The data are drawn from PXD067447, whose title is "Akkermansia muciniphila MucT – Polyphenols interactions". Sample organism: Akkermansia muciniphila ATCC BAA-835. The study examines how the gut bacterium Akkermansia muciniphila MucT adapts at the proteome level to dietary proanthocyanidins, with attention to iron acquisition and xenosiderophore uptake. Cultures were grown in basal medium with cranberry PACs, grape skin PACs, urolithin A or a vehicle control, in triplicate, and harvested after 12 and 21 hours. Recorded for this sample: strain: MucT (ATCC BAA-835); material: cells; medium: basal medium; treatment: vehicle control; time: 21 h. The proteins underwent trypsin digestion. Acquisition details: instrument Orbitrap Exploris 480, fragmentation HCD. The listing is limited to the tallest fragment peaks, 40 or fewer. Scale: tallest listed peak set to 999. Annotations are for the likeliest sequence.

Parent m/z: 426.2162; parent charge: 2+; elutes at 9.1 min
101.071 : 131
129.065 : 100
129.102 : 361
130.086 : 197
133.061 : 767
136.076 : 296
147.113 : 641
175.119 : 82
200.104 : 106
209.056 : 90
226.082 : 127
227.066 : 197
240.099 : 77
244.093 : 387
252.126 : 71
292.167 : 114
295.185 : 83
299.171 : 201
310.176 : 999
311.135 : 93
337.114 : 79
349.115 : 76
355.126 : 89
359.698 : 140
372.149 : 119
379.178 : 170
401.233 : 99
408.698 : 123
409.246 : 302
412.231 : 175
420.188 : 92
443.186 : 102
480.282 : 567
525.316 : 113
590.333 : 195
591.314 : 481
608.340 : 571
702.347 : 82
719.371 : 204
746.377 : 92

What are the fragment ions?
y1 +K (147.113), y2 +Y (310.176), y3 +V (409.246), y4 +A (480.282), y5 +Q (608.340), b2 +DQ (244.093), b3 +Q (372.149), b4 +A (443.186), y1-H2O (129.102), y1-NH3 (130.086), y2-H2O (292.167), y5-NH3 (591.314), y6-NH3 (719.371), b2-H2O (226.082), b2-NH3 (227.066), b3-NH3 (355.126), internal QA (200.104), internal QAV (299.171), imm(Q) (101.071), imm(Y) (136.076)

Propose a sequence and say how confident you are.
DQQAVYK
Conf.: 99%
Also possible: none close